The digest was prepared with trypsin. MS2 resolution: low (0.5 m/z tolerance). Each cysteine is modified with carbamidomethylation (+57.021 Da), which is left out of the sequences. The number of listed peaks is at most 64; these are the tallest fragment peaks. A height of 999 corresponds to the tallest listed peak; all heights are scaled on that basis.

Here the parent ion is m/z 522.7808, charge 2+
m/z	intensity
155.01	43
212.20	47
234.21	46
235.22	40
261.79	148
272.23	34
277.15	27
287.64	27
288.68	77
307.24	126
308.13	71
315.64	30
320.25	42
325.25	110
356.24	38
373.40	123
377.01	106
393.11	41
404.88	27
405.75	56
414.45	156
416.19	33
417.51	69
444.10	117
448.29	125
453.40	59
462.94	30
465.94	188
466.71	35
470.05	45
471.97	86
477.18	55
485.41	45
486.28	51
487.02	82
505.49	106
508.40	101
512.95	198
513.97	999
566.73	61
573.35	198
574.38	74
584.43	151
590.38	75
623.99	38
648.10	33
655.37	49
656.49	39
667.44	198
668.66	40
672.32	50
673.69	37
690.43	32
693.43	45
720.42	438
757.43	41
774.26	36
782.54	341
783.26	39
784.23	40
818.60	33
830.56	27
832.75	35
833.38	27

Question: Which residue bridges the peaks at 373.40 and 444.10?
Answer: The peaks are 70.70 apart, matching alanine (A) with residue mass 71.04.

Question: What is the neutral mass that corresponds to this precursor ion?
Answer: Applying (m/z − 1.00728) × 2 yields 1043.547 Da.

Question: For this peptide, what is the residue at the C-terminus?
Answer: Arginine, symbol R.

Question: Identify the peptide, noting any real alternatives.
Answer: NPLFEATPR
Confidence: 99%

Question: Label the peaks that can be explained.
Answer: 212.20 [b2]; 272.23 [y2]; 307.24 [b3-18]; 325.25 [b3]; 356.24 [y3-17]; 373.40 [y3]; 444.10 [y4]; 465.94 [y8(2+)]; 513.97 [prec-18(2+)]; 573.35 [y5]; 574.38 [y5 iso1]; 584.43 [b5-17]; 655.37 [b6-17]; 672.32 [b6]; 720.42 [y6]

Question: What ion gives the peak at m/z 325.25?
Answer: Peak m/z 325.25 -> b3: the first 3 residues (NPL), charge 1+.

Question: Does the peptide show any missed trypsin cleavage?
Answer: No site was missed.

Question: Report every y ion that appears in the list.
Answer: y2, y3, y4, y5, y6 and y8.